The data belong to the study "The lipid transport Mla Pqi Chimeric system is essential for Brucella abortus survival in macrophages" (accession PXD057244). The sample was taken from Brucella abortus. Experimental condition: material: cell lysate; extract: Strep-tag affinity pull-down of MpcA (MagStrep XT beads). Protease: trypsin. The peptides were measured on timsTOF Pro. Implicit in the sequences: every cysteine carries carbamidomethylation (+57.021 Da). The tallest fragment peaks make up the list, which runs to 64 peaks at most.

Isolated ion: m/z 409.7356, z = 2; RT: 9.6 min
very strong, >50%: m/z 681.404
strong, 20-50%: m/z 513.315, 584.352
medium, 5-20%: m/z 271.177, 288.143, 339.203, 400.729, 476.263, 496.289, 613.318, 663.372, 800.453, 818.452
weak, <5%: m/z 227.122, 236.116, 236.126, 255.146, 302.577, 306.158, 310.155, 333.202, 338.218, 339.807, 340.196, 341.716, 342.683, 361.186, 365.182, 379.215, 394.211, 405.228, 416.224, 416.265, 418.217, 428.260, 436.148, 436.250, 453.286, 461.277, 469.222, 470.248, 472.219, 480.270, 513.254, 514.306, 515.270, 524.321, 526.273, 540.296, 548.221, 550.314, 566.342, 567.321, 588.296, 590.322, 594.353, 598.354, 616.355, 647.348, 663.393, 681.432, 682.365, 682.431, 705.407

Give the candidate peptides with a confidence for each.
HPAPQLR
Confidence in the match: firm, 99%
Runners-up: n/a

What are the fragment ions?
y3 = 416.265, y4 = 513.315, y5 = 584.352, y6 = 681.404, b3 = 306.158, y2-NH3 = 271.177, y4-NH3 = 496.289, y5-NH3 = 567.321, b3-H2O = 288.143, b5-H2O = 513.254, precursor-H2O++ = 400.729, internal-PQL = 339.203, internal-PAPQ = 394.211

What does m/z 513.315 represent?
m/z 513.315, ion y4, the last 4 residues (PQLR), charge 1+.

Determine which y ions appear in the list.
y3, y4, y5 and y6.

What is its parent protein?
YncI copper-binding domain-containing protein (BruAb1_0054, Q57FW2), residues 165 to 171.